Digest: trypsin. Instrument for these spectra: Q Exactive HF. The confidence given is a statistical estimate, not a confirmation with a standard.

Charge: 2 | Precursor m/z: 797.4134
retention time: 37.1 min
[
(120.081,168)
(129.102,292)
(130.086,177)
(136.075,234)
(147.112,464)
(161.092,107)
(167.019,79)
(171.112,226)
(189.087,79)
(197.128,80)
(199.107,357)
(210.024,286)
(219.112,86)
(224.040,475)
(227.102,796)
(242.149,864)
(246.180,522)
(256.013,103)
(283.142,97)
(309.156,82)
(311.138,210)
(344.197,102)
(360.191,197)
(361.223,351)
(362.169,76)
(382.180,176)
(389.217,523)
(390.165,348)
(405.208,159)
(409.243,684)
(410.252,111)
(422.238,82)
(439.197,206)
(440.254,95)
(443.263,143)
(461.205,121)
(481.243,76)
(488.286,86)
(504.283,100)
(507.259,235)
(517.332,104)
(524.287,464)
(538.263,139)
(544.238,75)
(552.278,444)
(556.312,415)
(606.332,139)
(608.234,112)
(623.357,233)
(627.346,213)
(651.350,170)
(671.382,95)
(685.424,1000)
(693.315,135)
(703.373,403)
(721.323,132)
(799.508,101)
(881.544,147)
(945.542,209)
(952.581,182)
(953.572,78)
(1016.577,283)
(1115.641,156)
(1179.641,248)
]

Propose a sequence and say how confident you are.
TSPEYAM[Oxidation]LPAGTIVK, 99%

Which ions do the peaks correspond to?
129.102  y1-18
130.086  y1-17
136.075  imm. Y
147.112  y1
161.092  a2
189.087  b2
246.180  y2
390.165  int PEY
461.205  int PEYA
517.332  y5
608.234  int PEYAM[Oxidation]
685.424  y7
703.373  y13(2+)
721.323  int PEYAM[Oxidation]L
881.544  y9-64
945.542  y9
952.581  y10-64
1016.577  y10
1115.641  y11-64
1179.641  y11

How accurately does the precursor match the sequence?
Against the calculated m/z of 797.4133, the error is +0.2 ppm.

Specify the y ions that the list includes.
y1, y2, y5, y7, y9, y10, y11 and y13.